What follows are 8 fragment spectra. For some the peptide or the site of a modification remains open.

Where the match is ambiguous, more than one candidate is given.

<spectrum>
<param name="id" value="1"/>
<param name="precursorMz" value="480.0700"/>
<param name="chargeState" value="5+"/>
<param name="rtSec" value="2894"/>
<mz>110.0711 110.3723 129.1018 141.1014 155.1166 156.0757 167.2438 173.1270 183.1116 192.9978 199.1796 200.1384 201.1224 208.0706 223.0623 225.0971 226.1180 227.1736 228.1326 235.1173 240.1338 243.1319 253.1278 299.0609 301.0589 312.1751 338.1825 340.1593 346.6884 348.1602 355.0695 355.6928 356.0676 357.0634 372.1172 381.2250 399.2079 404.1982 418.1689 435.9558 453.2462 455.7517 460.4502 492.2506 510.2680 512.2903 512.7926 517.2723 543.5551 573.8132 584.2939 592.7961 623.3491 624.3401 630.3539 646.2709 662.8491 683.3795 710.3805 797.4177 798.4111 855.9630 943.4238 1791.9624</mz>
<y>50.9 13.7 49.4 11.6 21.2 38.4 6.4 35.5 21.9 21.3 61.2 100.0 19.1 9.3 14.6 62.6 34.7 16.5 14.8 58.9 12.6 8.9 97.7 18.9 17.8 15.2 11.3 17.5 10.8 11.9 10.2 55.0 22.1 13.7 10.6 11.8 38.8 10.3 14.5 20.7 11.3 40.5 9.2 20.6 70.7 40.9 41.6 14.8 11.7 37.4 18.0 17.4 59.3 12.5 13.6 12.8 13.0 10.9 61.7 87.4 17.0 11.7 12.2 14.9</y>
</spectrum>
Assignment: NISHLDLKPQNILLSSLEKPH
Confidence: 99%
Peak identities:
156.0757 → y1 +H
253.1278 → y2 +P
381.2250 → y3 +K
510.2680 → y4 +E
623.3491 → y5 +L
312.1751 → y5++
710.3805 → y6 +S
355.6928 → y6++
797.4177 → y7 +S
399.2079 → y7++
455.7517 → y8++ +L
512.2903 → y9++ +L
228.1326 → b2 +NI
573.8132 → b10++
235.1173 → y2-H2O
492.2506 → y4-H2O
346.6884 → y6-H2O++
200.1384 → a2
173.1270 → int IS-CO
183.1116 → int IS-H2O
199.1796 → int IL-CO
201.1224 → int IS
225.0971 → int SH
226.1180 → int PQ
227.1736 → int IL
243.1319 → int LE
338.1825 → int ISH
340.1593 → int PQN
453.2462 → int PQNI
110.0711 → immonium H
512.7926 → y9++ isotope

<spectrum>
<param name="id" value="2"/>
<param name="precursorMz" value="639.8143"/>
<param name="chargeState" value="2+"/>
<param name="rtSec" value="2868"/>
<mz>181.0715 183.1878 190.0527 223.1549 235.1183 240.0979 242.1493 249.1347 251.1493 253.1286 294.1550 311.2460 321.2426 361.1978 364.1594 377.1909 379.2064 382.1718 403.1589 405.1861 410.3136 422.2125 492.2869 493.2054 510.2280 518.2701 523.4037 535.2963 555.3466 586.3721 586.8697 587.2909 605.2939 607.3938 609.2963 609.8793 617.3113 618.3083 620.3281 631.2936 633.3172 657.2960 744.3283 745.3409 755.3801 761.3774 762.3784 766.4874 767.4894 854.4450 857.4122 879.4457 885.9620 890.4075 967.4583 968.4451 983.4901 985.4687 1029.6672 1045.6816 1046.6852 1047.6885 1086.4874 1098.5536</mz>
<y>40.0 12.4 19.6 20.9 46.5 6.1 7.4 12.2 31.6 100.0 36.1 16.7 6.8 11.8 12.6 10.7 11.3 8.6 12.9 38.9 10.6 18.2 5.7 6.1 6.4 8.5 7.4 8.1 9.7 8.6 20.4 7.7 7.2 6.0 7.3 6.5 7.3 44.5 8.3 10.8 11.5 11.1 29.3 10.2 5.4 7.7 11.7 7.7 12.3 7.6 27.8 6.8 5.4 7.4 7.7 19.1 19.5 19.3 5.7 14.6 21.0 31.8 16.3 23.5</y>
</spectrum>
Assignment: (carb)-HLQLSFQEPH
Confidence: 99%
Peak identities:
253.1286 → y2 +PH
382.1718 → y3 +E
510.2280 → y4 +Q
657.2960 → y5 +F
744.3283 → y6 +S
857.4122 → y7 +L
985.4687 → y8 +Q
1098.5536 → y9 +L
181.0715 → b1 +(carb)-H
294.1550 → b2 +L
422.2125 → b3 +Q
535.2963 → b4 +L
235.1183 → y2-H2O
364.1594 → y3-H2O
493.2054 → y4-NH3
967.4583 → y8-H2O
968.4451 → y8-NH3
405.1861 → b3-NH3
518.2701 → b4-NH3
879.4457 → b7-H2O
631.2936 → prec-NH3++
242.1493 → int LQ

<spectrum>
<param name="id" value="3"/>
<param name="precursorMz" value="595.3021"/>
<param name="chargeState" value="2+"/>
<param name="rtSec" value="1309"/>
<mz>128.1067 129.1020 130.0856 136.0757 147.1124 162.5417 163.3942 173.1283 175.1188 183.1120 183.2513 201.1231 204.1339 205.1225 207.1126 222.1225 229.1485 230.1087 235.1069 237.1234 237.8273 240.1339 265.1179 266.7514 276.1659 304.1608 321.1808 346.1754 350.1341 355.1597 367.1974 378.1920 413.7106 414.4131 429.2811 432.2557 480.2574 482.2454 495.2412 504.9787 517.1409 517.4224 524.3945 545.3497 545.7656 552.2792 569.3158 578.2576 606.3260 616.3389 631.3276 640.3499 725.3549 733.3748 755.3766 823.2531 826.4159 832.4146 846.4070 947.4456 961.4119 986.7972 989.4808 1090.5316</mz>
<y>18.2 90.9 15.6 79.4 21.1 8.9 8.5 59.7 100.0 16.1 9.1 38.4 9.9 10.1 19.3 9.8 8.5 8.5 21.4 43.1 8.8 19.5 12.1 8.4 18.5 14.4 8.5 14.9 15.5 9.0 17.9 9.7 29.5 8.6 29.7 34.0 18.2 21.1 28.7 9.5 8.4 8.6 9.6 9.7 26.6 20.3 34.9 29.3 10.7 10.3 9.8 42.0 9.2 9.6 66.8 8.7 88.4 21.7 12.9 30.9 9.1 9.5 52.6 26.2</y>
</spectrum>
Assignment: VTYADAHKER
Confidence: 99%
Peak identities:
175.1188 → y1 +R
304.1608 → y2 +E
432.2557 → y3 +K
569.3158 → y4 +H
640.3499 → y5 +A
755.3766 → y6 +D
378.1920 → y6++
826.4159 → y7 +A
413.7106 → y7++
989.4808 → y8 +Y
495.2412 → y8++
1090.5316 → y9 +T
545.7656 → y9++
201.1231 → b2 +VT
183.1120 → b2-H2O
346.1754 → b3-H2O
173.1283 → a2
207.1126 → int YA-CO
235.1069 → int YA
237.1234 → int TY-CO
265.1179 → int TY
350.1341 → int YAD
136.0757 → immonium Y

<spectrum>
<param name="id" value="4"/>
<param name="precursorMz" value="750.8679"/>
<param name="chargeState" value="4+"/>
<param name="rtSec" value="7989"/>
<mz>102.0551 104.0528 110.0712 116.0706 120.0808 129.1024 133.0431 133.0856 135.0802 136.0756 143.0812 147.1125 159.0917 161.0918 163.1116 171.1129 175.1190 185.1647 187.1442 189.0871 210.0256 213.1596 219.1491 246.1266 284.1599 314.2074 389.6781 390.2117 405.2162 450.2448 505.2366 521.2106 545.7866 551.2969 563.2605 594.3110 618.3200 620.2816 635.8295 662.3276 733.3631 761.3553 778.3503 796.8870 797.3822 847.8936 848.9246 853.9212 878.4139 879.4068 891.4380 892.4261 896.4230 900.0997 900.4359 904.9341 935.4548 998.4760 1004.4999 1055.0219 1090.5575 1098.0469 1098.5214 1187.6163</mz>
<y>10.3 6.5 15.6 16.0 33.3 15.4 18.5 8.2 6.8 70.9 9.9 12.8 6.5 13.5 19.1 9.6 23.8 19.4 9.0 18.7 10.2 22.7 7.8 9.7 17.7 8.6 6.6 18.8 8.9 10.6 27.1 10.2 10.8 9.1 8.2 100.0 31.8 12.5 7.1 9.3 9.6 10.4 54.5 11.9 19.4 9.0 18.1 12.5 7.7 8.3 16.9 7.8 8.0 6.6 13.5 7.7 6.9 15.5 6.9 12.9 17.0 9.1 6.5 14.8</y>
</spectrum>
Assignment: STIFENLANKADRDQYELLC(cam)LDNTR with an M+1 precursor
Confidence: 90%
Peak identities:
175.1190 → y1 +R
390.2117 → y3 +NT
505.2366 → y4 +D
618.3200 → y5 +L
778.3503 → y6 +C(cam)
389.6781 → y6++
891.4380 → y7 +L
900.0997 → y22+++
189.0871 → b2 +ST
998.4760 → b17++
1055.0219 → b18++ +L
761.3553 → y12-H2O++
284.1599 → b3-H2O
161.0918 → a2
563.2605 → int RDQY
102.0551 → immonium E
120.0808 → immonium F
133.0431 → immonium C(cam)
136.0756 → immonium Y
900.4359 → y22+++ isotope

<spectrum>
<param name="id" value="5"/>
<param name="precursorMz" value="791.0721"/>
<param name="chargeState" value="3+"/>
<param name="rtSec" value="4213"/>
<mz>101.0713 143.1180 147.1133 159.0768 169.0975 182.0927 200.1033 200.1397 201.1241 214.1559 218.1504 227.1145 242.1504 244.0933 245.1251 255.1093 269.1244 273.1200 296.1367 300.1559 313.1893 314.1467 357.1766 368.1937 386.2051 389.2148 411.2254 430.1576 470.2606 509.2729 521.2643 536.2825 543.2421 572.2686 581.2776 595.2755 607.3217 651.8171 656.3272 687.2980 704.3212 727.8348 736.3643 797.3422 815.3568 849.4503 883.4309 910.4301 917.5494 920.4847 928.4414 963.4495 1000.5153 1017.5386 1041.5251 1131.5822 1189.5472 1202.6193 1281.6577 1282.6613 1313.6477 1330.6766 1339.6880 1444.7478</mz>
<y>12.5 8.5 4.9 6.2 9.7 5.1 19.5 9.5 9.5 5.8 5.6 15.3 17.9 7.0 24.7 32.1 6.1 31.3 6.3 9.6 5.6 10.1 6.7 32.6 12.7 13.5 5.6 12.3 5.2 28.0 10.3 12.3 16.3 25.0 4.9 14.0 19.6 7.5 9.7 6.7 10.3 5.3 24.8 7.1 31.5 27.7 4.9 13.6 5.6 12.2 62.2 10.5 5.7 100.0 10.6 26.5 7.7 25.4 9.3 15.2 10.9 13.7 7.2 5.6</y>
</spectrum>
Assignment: (carb)-KGTLEDQIIQANPALEAFGNAK
Confidence: 90%
Peak identities:
147.1133 → y1 +K
218.1504 → y2 +A
389.2148 → y4 +GN
536.2825 → y5 +F
607.3217 → y6 +A
736.3643 → y7 +E
849.4503 → y8 +L
920.4847 → y9 +A
1017.5386 → y10 +P
509.2729 → y10++
1131.5822 → y11 +N
1202.6193 → y12 +A
1330.6766 → y13 +Q
200.1397 → y2-H2O
201.1241 → y2-NH3
1000.5153 → y10-NH3
1313.6477 → y13-NH3
313.1893 → int IQA
314.1467 → int QAN
357.1766 → int DQI
411.2254 → int PALE
470.2606 → int DQII
101.0713 → immonium Q

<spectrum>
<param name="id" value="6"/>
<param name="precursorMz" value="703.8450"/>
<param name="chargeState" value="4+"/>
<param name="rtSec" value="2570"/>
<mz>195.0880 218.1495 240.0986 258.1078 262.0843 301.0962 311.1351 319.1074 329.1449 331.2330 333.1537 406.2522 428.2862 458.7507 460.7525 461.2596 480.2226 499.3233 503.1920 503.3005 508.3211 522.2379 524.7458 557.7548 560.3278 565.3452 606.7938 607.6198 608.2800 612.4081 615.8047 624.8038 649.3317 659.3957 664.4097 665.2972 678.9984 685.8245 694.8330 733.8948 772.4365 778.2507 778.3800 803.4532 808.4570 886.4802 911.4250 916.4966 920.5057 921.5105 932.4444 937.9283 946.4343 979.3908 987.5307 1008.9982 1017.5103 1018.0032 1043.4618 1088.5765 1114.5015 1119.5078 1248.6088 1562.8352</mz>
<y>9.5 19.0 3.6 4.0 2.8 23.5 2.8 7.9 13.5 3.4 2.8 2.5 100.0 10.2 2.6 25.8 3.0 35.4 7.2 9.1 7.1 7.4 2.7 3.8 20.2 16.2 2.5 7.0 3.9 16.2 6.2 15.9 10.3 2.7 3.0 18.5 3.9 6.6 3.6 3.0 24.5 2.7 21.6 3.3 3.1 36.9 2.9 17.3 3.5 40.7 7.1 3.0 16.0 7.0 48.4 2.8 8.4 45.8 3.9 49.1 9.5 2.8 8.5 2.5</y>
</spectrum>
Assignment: EKYDNSLKIISN(deam)ASC(cam)TTNC(cam)LAPLAK
Confidence: 45%
Next best: EKYDN(deam)SLKIISNASC(cam)TTNC(cam)LAPLAK, 30%; EKYDNSLKIISNASC(cam)TTNC(cam)LAPLAK with an M+1 precursor, 15%
Peak identities (top candidate):
218.1495 → y2 +AK
331.2330 → y3 +L
428.2862 → y4 +P
499.3233 → y5 +A
612.4081 → y6 +L
772.4365 → y7 +C(cam)
886.4802 → y8 +N
987.5307 → y9 +T
1088.5765 → y10 +T
1248.6088 → y11 +C(cam)
624.8038 → y11++
615.8047 → y11-H2O++
694.8330 → y13-H2O++
262.0843 → int C(cam)T
301.0962 → int ASC(cam)-H2O
319.1074 → int ASC(cam)

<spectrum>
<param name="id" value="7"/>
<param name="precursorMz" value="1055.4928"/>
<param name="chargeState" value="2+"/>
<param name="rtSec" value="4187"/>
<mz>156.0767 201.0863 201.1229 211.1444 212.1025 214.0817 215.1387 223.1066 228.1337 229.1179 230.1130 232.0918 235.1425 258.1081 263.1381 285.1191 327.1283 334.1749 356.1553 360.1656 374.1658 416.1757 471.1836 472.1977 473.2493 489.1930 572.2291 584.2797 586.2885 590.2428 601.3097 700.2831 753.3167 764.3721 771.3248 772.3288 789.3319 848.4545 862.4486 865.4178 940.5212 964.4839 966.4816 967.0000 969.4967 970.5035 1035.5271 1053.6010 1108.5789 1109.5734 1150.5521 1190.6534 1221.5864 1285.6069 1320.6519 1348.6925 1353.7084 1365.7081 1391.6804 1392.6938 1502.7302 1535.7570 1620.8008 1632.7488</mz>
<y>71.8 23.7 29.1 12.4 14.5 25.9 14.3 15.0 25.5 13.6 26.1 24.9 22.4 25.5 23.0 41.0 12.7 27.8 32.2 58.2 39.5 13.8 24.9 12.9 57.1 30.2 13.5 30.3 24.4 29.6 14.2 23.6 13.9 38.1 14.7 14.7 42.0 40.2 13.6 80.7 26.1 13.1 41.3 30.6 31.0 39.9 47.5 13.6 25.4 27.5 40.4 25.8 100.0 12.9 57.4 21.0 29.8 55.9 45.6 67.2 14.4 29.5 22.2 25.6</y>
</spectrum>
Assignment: SGSAADTQAVADAVTYQLGFH with an M+1 precursor
Confidence: 90%
Peak identities:
156.0767 → y1 +H
360.1656 → y3 +GF
473.2493 → y4 +L
601.3097 → y5 +Q
764.3721 → y6 +Y
865.4178 → y7 +T
964.4839 → y8 +V
1035.5271 → y9 +A
1150.5521 → y10 +D
1221.5864 → y11 +A
1320.6519 → y12 +V
1391.6804 → y13 +A
1620.8008 → y15 +TQ
232.0918 → b3 +SGS
374.1658 → b5 +AA
489.1930 → b6 +D
590.2428 → b7 +T
789.3319 → b9 +QA
584.2797 → y5-NH3
1502.7302 → y14-NH3
214.0817 → b3-H2O
285.1191 → b4-H2O
356.1553 → b5-H2O
471.1836 → b6-H2O
572.2291 → b7-H2O
700.2831 → b8-H2O
771.3248 → b9-H2O
201.1229 → int VT
212.1025 → int TQ-H2O
230.1130 → int TQ
258.1081 → int AAD
416.1757 → int ADTQ
772.3288 → b9-H2O isotope
1392.6938 → y13 isotope

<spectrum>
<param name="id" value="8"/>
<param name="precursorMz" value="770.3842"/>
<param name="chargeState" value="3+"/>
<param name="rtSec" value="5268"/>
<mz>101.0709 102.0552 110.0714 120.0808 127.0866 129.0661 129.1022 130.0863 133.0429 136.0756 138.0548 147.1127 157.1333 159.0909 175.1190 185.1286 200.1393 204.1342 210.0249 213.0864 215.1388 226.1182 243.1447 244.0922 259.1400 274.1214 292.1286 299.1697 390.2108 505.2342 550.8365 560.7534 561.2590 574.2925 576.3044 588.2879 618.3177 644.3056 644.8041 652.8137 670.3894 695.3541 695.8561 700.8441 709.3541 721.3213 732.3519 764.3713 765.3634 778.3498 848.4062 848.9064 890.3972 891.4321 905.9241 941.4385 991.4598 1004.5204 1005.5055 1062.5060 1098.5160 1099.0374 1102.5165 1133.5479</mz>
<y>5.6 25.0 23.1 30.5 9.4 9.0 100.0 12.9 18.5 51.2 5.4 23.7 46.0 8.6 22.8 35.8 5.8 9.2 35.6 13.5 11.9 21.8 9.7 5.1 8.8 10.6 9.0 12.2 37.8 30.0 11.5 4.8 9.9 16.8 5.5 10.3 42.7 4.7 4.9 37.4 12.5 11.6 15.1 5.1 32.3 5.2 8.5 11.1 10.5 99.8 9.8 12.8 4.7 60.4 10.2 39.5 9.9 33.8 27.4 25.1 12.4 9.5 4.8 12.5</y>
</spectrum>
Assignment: LANKADRDQYELLC(cam)LDNTR with an M+1 precursor
Confidence: 90%
Peak identities:
175.1190 → y1 +R
390.2108 → y3 +NT
505.2342 → y4 +D
618.3177 → y5 +L
778.3498 → y6 +C(cam)
891.4321 → y7 +L
1004.5204 → y8 +L
1133.5479 → y9 +E
848.4062 → y13++
905.9241 → y14++ +D
941.4385 → y15++ +A
1062.5060 → y17++ +NK
732.3519 → y18+++ +A
185.1286 → b2 +LA
299.1697 → b3 +N
588.2879 → b10++
652.8137 → b11++ +E
709.3541 → b12++ +L
259.1400 → y2-NH3
644.3056 → b11-NH3++
700.8441 → b12-NH3++
157.1333 → a2
764.3713 → prec-NH3+++
200.1393 → int KA
243.1447 → int NK
244.0922 → int DQ
274.1214 → int LC(cam)
292.1286 → int QY
101.0709 → immonium Q
102.0552 → immonium E
133.0429 → immonium C(cam)
136.0756 → immonium Y
644.8041 → b11-NH3++ isotope
848.9064 → y13++ isotope

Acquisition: The origin of the sample is Homo sapiens. For these spectra the fragmentation method was HCD.